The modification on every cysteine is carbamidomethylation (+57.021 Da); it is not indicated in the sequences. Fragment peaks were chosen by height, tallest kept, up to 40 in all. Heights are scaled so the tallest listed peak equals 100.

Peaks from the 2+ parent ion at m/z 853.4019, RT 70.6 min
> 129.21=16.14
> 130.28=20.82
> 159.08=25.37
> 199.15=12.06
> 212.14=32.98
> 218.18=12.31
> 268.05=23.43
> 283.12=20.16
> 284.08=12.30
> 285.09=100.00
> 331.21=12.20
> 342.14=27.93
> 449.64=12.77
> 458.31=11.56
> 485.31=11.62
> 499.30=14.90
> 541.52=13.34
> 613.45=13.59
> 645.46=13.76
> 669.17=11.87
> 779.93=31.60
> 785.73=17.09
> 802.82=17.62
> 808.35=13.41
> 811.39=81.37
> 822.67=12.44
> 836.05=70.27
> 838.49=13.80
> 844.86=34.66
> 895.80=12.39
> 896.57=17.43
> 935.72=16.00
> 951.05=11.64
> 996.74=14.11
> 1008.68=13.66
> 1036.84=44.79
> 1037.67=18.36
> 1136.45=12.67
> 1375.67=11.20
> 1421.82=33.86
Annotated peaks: y2 +AK at 218.18 | y3 +I at 331.21 | y5 +QW at 645.46 | y10 at 1136.45 | y13 +GLD at 1421.82 | y14++ +H at 779.93 | b2 +FH at 285.09 | b3 +G at 342.14 | b12 at 1375.67 | y1-H2O at 129.21 | y4-H2O at 499.30 | precursor-H2O++ at 844.86 | imm(W) at 159.08
Likeliest peptide: FHGLDGDGFDQWIAK
How sure: firm
Intensity explained: 38%; Cleavages seen: 7 of 14; Neutral mass: 1704.789 Da; Stretches of unproven order: L4-D5, G6-D10, Q11-W12, A14-K15

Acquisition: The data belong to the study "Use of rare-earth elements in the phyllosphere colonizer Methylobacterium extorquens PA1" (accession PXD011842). Source organism: Methylorubrum extorquens PA1. Conditions of this sample: strain: PA1; material: bacterial cells. Proteolysis was carried out with trypsin. MS/MS on Orbitrap Fusion, fragmentation by HCD. Fragment masses are of low resolution, good to about 0.5 m/z.